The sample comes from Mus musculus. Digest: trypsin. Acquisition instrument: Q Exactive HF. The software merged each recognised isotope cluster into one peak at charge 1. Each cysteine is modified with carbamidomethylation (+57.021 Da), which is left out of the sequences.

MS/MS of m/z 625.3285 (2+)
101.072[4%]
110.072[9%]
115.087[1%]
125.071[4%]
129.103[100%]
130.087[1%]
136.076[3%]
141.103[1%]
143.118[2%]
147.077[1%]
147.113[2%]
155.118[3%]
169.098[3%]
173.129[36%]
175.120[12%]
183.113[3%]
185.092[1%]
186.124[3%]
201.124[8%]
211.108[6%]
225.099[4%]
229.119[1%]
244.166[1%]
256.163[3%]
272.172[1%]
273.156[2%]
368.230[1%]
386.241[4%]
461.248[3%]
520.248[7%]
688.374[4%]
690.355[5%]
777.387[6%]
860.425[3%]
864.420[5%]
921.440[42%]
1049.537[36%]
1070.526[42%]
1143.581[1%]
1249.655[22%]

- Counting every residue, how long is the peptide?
  It has 14 residues.

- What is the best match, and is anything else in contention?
  SIKGSSGLGGGSSR
ID confidence: high
Other contenders: none

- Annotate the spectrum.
  175.120: y1, 520.248: y6, 690.355: y8, 777.387: y9, 864.420: y10, 921.440: y11, 1049.537: y12, 201.124: b2, 386.241: b4, 183.113: b2-H2O, 368.230: b4-H2O, 173.129: a2, 1249.655: precursor, 186.124: int KG, 273.156: int KGS

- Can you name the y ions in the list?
  y1, y6, y8, y9, y10, y11 and y12.